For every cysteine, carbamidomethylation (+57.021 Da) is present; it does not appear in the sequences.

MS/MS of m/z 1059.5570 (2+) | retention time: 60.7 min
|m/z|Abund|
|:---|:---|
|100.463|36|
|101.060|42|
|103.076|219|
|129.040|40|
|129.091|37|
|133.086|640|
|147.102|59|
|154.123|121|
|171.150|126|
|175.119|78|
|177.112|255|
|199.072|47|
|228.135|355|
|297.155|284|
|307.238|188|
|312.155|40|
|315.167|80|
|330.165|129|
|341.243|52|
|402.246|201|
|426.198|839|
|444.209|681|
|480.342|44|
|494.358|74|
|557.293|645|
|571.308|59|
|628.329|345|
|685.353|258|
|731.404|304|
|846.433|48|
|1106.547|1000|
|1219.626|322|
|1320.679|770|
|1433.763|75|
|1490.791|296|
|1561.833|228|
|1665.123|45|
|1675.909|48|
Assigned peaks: 175.119 is y1, 228.135 is b2, 297.155 is b3-H2O, 312.155 is LSE-H2O internal, 315.167 is b3, 330.165 is LSE internal, 402.246 is y3, 426.198 is b4-H2O, 444.209 is b4, 557.293 is b5, 628.329 is b6, 685.353 is b7, 731.404 is y6, 846.433 is y7, 1106.547 is y9, 1219.626 is y10, 1320.679 is y11, 1433.763 is y12, 1490.791 is y13, 1561.833 is y14
Matches:
1) [+43.0058]-ALSEIAGITLPYDTLDQVR (high)
Formula: C93H152N24O32 | Theoretical neutral mass: 2117.1004 Da | Precursor error: -0.5 ppm | Intensity explained: 77% | Bonds covered: 13 of 18 | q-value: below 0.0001 | Protein's organism: Mus musculus | Precursor neutral mass: 2117.099 Da | Order taken from the database: A1-L2, P11-Y12, T14-D16, Q17-V18

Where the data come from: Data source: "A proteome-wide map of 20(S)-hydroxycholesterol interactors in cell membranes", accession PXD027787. The material is from Mus musculus. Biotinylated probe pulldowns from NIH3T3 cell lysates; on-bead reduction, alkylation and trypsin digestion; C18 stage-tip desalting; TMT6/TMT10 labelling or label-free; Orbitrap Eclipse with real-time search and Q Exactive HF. For digestion, trypsin was used. Spectra were acquired by HCD fragmentation.